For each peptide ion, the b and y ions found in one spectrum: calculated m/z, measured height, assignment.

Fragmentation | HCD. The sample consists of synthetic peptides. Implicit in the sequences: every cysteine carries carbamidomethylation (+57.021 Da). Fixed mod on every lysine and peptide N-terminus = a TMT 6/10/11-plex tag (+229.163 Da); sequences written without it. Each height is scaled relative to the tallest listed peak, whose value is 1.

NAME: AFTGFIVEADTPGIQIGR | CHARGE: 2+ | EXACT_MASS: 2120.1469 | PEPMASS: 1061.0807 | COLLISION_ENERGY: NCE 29
m/z,int,Ion
301.207,0.143,b1
448.276,0.143,b2
549.323,0.143,b3
740.441,0.286,y7
753.413,0.286,b5
841.489,1.000,y8
866.497,0.286,b6
965.566,0.143,b7
1027.553,0.286,y10
1094.608,0.286,b8
1156.596,0.143,y11
1255.664,0.286,y12
1280.672,0.857,b10
1381.720,0.143,b11
1572.838,0.143,y15

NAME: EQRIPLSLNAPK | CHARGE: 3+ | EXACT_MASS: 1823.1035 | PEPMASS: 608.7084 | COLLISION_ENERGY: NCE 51
m/z,int,Ion
237.168,0.114,y2^2
322.190,0.443,b3^2
359.213,0.543,b1
376.276,0.586,y1
378.732,0.043,b4^2
427.258,0.057,b5^2
473.328,1.000,y2
483.800,0.057,b6^2
487.271,0.400,b2
527.316,0.129,b7^2
544.366,0.129,y3
583.858,0.043,b8^2
640.880,0.071,b9^2
643.372,0.214,b3
658.409,0.071,y4
756.457,0.029,b4
771.493,0.014,y5
853.509,0.029,b5
858.525,0.029,y6
966.593,0.043,b6
1053.625,0.057,b7
1068.661,0.014,y8
1166.709,0.043,b8
1280.752,0.043,b9

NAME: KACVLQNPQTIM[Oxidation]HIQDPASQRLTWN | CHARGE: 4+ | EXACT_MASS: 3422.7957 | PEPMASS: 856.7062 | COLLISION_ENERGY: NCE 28
m/z,int,Ion
133.061,0.040,y1
319.140,0.050,y2
409.752,0.070,b3^2
459.286,0.100,b4^2
515.828,0.190,b5^2
536.780,0.030,y9^2
579.857,0.320,b6^2
587.428,0.030,b1
636.879,0.640,b7^2
666.034,0.480,b13^3
689.373,0.030,y5
703.729,0.420,b14^3
718.025,0.030,y18^3
746.415,0.300,b15^3
749.434,0.140,b9^2
783.395,0.100,y13^2
784.757,1.000,b16^3
799.958,0.200,b10^2
817.432,0.080,y6
904.464,0.050,y7
930.018,0.230,b12^2
998.547,0.030,b13^2
1030.648,0.040,b5
1072.553,0.730,y9
1076.534,0.100,y18^2
1133.555,0.040,y19^2
1187.580,0.170,y10
1272.750,0.040,b7
1315.639,0.270,y11
1428.723,0.060,y12

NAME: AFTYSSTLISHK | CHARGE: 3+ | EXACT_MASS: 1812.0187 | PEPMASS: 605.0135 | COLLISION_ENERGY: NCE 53
m/z,int,Ion
257.171,0.140,y2^2
301.207,0.650,b1
376.276,0.910,y1
448.276,0.720,b2
513.335,0.190,y2
549.323,1.000,b3
600.367,0.180,y3
712.387,0.290,b4
799.419,0.180,b5
886.451,0.080,b6

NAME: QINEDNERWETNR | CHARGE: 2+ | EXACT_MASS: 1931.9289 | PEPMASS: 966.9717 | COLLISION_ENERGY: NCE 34
m/z,int,Ion
175.119,0.444,y1
358.229,0.556,b1
390.210,0.444,y3
471.313,0.222,b2
552.763,0.222,y8^2
585.356,0.111,b3
705.331,0.333,y5
714.398,0.222,b4
829.425,1.000,b5
861.433,0.111,y6
879.916,0.333,b12^2
1072.511,0.222,b7
1104.518,0.333,y8

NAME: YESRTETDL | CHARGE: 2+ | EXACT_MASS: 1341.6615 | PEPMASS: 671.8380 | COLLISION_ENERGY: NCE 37
m/z,int,Ion
132.102,0.041,y1
247.129,0.102,y2
348.177,0.020,y3
383.208,0.122,b4^2
393.234,0.102,b1
433.732,0.041,b5^2
498.253,0.184,b6^2
522.276,0.204,b2
548.777,0.082,b7^2
606.291,1.000,b8^2
609.308,0.061,b3
821.400,0.143,y7
950.443,0.082,y8

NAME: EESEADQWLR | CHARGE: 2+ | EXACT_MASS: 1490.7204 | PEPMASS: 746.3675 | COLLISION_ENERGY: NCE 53
m/z,int,Ion
175.119,1.000,y1
288.203,0.130,y2
359.213,0.450,b1
474.282,0.040,y3
488.255,0.400,b2
575.287,0.290,b3
602.341,0.170,y4
704.330,0.370,b4
775.367,0.110,b5
788.405,0.020,y6
890.394,0.220,b6

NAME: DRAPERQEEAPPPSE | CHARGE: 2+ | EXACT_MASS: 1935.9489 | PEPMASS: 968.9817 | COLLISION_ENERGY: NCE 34
m/z,int,Ion
332.145,0.160,y3
345.197,0.130,b1
429.198,0.650,y4
501.298,0.160,b2
526.251,0.970,y5
572.335,0.060,b3
606.320,0.170,b8^2
670.841,0.480,b9^2
706.360,0.260,b10^2
754.886,0.180,b11^2
796.887,1.000,y14^2
798.431,0.140,b5
803.413,0.110,b12^2
895.455,0.120,b14^2
1139.533,0.110,y10
1365.628,0.100,y12
1411.713,0.100,b10
1436.665,0.130,y13

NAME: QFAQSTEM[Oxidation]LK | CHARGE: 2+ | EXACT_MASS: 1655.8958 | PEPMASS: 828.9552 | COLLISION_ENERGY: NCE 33
m/z,int,Ion
358.229,1.000,b1
376.276,0.750,y1
489.360,0.250,y2
505.297,0.417,b2
576.334,0.417,b3
636.395,0.167,y3
704.393,0.417,b4
791.425,0.250,b5
892.473,0.083,b6
953.518,0.083,y6
1021.515,0.167,b7
1152.613,0.083,y8
1168.551,0.083,b8
1299.682,0.083,y9

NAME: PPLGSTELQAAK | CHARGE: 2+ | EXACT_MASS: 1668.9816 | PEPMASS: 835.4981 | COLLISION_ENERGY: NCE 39
m/z,int,Ion
327.223,0.170,b1
376.276,1.000,y1
424.276,0.050,b2
447.313,0.650,y2
518.350,0.580,y3
537.360,0.300,b3
594.381,0.230,b4
646.409,0.350,y4
672.390,0.030,y11^2
681.413,0.140,b5
759.493,0.340,y5
782.461,0.140,b6
888.535,0.150,y6
911.504,0.600,b7
989.583,0.130,y7
1024.588,0.240,b8
1076.615,0.120,y8
1133.636,0.180,y9
1152.646,0.270,b9
1223.683,0.180,b10
1246.720,0.040,y10
1294.720,0.120,b11
1343.773,0.280,y11

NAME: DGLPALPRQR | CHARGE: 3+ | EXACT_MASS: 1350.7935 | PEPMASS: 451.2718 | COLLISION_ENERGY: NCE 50
m/z,int,Ion
175.119,0.340,y1
278.669,0.040,y4^2
303.178,0.120,y2
335.211,0.010,y5^2
345.197,0.420,b1
402.219,1.000,b2
419.256,0.040,y7^2
515.303,0.890,b3
556.331,0.040,y4
612.355,0.110,b4
683.393,0.060,b5
740.453,0.010,y6
796.477,0.010,b6
837.505,0.020,y7

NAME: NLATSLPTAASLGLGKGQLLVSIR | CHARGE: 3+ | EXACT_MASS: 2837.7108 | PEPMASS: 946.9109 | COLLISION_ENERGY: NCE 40
m/z,int,Ion
175.119,0.360,y1
288.203,0.050,y2
344.213,0.810,b1
375.235,0.180,y3
457.297,0.600,b2
474.303,0.100,y4
528.334,0.590,b3
587.388,0.130,y5
621.908,0.040,y9^2
629.382,0.480,b4
650.419,0.150,y10^2
700.472,0.090,y6
706.961,0.080,y11^2
716.414,1.000,b5
735.472,0.190,y12^2
792.014,0.090,y13^2
828.530,0.100,y7
829.498,0.900,b6
835.530,0.110,y14^2
871.049,0.070,y15^2
885.552,0.280,y8
906.567,0.080,y16^2
926.551,0.030,b7
957.091,0.040,y17^2
977.591,0.030,b16^2
1005.617,0.490,y18^2
1006.101,0.350,b17^2
1027.599,0.080,b8
1062.159,0.070,y19^2
1070.130,0.050,b18^2
1098.636,0.060,b9
1105.675,0.060,y20^2
1126.673,0.060,b19^2
1156.199,0.070,y21^2
1169.673,0.070,b10
1183.215,0.030,b20^2
1191.718,0.060,y22^2
1232.749,0.020,b21^2
1242.810,0.060,y9
1248.260,0.020,y23^2
1256.705,0.060,b11
1299.831,0.280,y10
1332.807,0.040,b23^2
1369.789,0.010,b12
1412.915,0.080,y11
1426.810,0.030,b13
1469.937,0.330,y12
1539.894,0.010,b14
1583.021,0.100,y13
1670.053,0.140,y14
1741.090,0.090,y15
1812.127,0.040,y16
1913.175,0.020,y17